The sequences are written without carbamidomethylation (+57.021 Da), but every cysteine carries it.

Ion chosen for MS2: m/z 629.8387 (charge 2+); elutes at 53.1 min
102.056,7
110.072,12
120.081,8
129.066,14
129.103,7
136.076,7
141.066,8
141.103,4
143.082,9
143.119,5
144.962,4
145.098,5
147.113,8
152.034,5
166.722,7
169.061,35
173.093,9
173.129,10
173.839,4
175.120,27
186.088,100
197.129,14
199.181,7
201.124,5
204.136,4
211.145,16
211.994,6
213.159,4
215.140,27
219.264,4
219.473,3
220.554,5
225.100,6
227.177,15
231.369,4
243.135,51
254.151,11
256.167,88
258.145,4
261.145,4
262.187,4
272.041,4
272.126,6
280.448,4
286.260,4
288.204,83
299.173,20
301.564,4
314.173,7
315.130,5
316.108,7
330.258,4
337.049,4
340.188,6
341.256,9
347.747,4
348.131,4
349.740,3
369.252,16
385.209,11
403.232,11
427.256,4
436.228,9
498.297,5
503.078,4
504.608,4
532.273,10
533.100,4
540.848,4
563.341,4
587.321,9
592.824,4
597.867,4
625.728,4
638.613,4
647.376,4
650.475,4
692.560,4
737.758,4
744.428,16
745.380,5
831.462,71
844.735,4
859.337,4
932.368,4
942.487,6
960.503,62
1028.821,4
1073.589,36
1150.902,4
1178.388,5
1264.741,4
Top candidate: GQLESIVEN(deam)IR
ID confidence: secure
Lower-ranked matches: nothing close
Molecular formula: C53H91N15O20
Explained intensity: 52%
Backbone bonds with an ion: 8 of 10
Protein: ATP-dependent 6-phosphofructokinase, liver type (PFKL, P17858)
Order not shown by the fragments: G1-Q2, I6-V7
Explained peaks: imm(E) = 102.06 | b2-NH3 = 169.06 | int. SI-CO = 173.13 | y1 = 175.12 | b2 = 186.09 | int. SI = 201.12 | int. IV = 213.16 | int. LE-CO = 215.14 | int. LE = 243.14 | y2 = 288.20 | b3 = 299.17 | y3 = 403.23 | y4 = 532.27 | y6 = 744.43 | y7 = 831.46 | y8-H2O = 942.49 | y8 = 960.50 | y9 = 1073.59

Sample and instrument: Species: Homo sapiens. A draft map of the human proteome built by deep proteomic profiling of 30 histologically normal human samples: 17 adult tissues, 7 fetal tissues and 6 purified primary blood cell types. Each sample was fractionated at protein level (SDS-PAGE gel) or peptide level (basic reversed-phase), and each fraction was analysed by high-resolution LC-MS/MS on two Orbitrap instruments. Recorded for this sample: clinical group: histologically normal; time: adult; material: liver; extract: basic reversed-phase peptide fractionation; method: basic reversed-phase fractionation, LTQ Orbitrap Velos; fraction: 07. The protease used was trypsin. MS2 fragmentation method: HCD.